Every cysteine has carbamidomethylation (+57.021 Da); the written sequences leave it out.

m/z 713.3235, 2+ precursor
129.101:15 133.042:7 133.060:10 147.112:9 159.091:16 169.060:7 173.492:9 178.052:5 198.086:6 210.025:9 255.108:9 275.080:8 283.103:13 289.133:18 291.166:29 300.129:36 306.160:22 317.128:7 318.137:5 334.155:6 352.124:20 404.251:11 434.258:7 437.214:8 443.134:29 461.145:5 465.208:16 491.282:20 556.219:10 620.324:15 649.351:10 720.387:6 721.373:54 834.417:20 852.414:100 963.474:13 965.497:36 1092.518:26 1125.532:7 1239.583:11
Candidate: EGGGCIMTESIGSK (0.99)
Mass error: +3.4 ppm
Matched intensity: 58%
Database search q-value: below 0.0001
From protein: Disintegrin and metalloproteinase domain-containing protein 8 (Adam8, Q05910)
Location: 353-366
Organism: Mus musculus
Observed mass: 1424.632 Da
Identified fragments: 129.101: y1-H2O; 133.042: immonium C(cam); 147.112: y1; 169.060: b2-H2O; 275.080: int. GGC; 283.103: b4-H2O; 291.166: y3; 404.251: y4; 443.134: b5-H2O; 461.145: b5; 491.282: y5; 556.219: b6-H2O; 620.324: y6; 721.373: y7; 852.414: y8; 965.497: y9; 1125.532: y10; 1239.583: y12
Probably co-isolated: WFEENASQSTVK (2+), giving 334.155: b2; 434.258: y4; 649.351: y6; 720.387: y7; 963.474: y9; 1092.518: y10

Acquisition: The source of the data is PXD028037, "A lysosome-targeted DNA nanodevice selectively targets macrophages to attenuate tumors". The sample analysed here came from Mus musculus. Digestion: trypsin. The instrument was Orbitrap Fusion Lumos, and the fragmentation method was HCD.